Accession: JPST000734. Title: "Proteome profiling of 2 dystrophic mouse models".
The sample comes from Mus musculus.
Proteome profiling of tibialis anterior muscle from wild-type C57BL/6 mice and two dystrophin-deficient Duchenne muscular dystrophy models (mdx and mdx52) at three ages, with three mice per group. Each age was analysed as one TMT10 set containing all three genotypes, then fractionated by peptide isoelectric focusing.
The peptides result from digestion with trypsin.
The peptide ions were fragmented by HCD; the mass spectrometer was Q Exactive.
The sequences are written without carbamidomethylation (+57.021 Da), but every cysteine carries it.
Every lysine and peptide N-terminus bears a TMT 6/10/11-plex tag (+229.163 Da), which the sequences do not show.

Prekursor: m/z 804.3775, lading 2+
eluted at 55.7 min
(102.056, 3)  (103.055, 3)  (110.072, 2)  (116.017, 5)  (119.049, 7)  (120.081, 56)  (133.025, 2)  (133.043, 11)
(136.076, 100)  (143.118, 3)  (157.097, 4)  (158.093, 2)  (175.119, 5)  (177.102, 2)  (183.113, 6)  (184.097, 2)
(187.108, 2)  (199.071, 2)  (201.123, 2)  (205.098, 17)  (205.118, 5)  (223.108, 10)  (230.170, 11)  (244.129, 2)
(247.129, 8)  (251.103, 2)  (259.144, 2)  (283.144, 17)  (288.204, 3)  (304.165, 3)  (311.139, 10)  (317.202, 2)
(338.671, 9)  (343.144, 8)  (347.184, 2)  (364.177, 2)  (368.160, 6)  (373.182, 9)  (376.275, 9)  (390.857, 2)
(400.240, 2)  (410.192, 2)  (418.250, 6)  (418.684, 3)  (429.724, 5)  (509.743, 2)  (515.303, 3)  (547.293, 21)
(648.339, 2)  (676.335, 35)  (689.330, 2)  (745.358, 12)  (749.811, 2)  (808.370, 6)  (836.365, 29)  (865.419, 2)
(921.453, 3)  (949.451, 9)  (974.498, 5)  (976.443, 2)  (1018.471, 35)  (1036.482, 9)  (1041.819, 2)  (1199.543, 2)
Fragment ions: [(205.118, "y2 +VS"), (317.202, "b1 +S"), (418.250, "b2 +T"), (547.293, "b3 +E"), (676.335, "b4 +E"), (836.365, "b5 +C"), (949.451, "b6 +L"), (1036.482, "b7 +S"), (1199.543, "b8 +Y"), (187.108, "y2-H2O"), (244.129, "y3-H2O"), (400.240, "b2-H2O"), (1018.471, "b7-H2O"), (648.339, "a4"), (808.370, "a5"), (921.453, "a6"), (157.097, "int. GV"), (177.102, "int. FG-CO"), (183.113, "int. LS-H2O"), (201.123, "int. LS"), (205.098, "int. FG"), (223.108, "int. SY-CO"), (251.103, "int. SY"), (283.144, "int. YF-CO"), (304.165, "int. FGV"), (311.139, "int. YF"), (368.160, "int. YFG"), (102.056, "immonium E"), (120.081, "immonium F"), (133.043, "immonium C(cam)"), (136.076, "immonium Y"), (230.170, "intact tag")]
Putative IDs:
  STEECLSYFGVS (99%)
Formula: C67[13C]4H107N14[15N]O25S
Precursor error: +1.0 ppm
Backbone bonds with an ion: 9 of 11
Protein match: Sarcoplasmic/endoplasmic reticulum calcium ATPase 1 (Atp2a1, Q8R429)
Residues: 8-19
Protein's organism: Mus musculus
Neutral mass: 1606.740 Da
Termini: one end was not made by the enzyme